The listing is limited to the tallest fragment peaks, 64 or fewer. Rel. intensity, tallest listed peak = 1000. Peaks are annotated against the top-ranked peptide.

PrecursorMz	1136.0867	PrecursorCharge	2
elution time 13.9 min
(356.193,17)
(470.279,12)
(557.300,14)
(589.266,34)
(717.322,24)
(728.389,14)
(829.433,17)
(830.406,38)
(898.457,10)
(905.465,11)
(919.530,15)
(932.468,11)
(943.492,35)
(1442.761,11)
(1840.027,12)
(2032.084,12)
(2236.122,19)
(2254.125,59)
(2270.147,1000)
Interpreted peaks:
- 1442.761: y13
- 356.193: b3
- 728.389: b7
- 829.433: b8
- 898.457: b9-H2O
First choice: NQIIASTTSNANAVLQID(+57.02)NAR
Estimated confidence: 0.30
Competing matches: something unlisted 0.70
Precursor neutral mass: 2270.159 Da

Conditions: Sample source (organism): Homo sapiens. Proteolysis: trypsin. Instrument: timsTOF Pro; fragmentation: CID.